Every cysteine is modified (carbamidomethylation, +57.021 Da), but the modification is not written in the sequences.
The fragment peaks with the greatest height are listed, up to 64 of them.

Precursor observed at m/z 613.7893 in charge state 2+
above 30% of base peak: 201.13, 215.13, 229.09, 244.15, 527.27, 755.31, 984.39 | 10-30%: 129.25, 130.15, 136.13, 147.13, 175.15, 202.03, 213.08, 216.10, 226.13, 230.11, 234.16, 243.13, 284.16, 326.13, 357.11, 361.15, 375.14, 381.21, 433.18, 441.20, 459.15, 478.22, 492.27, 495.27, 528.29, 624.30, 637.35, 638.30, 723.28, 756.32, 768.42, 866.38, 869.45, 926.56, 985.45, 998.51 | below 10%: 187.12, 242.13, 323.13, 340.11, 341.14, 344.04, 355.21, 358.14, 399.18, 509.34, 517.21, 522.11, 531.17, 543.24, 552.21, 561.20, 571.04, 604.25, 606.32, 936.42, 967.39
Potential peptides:
- LETQMENFSK [0.99]
Calculated mass: 1225.5649 Da; Share of listed intensity explained: 30%; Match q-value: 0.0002; Protein: Uncharacterized protein (Tery_1548, Q115J6); Organism: Trichodesmium erythraeum; Observed mass: 1225.564 Da; Order taken from the database: L1-E2
Annotation:
* 755.31 = y6
* 215.13 = a2
* 984.39 = y8
* 624.30 = y5
* 243.13 = b2
* 495.27 = y4
* 985.45 = y8 13C
* 866.38 = y7-NH3
* 234.16 = y2
* 756.32 = y6 13C
* 381.21 = y3
* 147.13 = y1
* 478.22 = y4-NH3
* 326.13 = b3-H2O
* 967.39 = y8-NH3
* 606.32 = y5-H2O
* 344.04 = b3

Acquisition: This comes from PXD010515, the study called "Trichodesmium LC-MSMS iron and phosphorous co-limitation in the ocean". The sample was taken from Trichodesmium erythraeum IMS101. Sample conditions: strain: IMS101. Enzyme: trypsin. Which instrument? Orbitrap Fusion. Fragment masses are of low resolution, good to about 0.5 m/z.